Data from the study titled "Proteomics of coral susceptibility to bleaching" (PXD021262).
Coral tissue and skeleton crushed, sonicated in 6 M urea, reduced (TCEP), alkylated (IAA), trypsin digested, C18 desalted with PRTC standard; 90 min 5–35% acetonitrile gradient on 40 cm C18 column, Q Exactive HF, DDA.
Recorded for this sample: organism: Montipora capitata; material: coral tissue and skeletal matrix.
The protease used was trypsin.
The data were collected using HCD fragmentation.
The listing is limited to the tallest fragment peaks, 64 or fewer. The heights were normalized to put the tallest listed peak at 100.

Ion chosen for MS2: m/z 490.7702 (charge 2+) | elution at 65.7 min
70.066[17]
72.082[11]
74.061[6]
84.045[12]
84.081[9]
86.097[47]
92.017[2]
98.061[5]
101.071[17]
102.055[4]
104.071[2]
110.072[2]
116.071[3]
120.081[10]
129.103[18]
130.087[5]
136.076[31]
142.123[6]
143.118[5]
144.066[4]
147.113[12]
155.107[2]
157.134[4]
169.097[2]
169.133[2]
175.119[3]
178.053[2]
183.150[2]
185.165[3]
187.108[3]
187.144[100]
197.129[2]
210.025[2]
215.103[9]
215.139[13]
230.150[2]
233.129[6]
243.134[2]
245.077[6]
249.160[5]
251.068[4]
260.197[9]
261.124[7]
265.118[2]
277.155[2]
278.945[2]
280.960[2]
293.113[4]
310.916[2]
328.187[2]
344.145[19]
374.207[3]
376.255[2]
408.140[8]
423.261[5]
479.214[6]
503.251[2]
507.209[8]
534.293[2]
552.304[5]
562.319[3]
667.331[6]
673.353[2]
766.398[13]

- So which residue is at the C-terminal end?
  Lysine, written K.

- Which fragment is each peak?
  72.082: V immonium; 74.061: a1; 84.045: E-H2O immonium; 84.081: K-NH3 immonium; 86.097: L/I immonium; 102.055: E immonium; 129.103: y1-H2O; 130.087: y1-NH3; 136.076: Y immonium; 147.113: y1; 187.108: VD-CO internal; 187.144: a2; 197.129: b2-H2O; 215.103: VD internal; 215.139: b2; 245.077: DE internal; 249.160: YI-CO internal; 260.197: y2; 265.118: EY-CO internal; 277.155: YI internal; 293.113: EY internal; 328.187: IVD internal; 344.145: VDE internal; 408.140: DEY internal; 423.261: y3; 507.209: VDEY internal; 534.293: y4-H2O; 552.304: y4; 667.331: y5; 766.398: y6

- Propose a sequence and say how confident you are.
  {"TIVDEYIK": "high, 99%"}

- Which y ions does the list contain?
  y1, y2, y3, y4, y5 and y6.

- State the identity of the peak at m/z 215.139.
  Identity of m/z 215.139: b2 - the first 2 residues (TI), charge 1+.

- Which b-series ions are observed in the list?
  b2.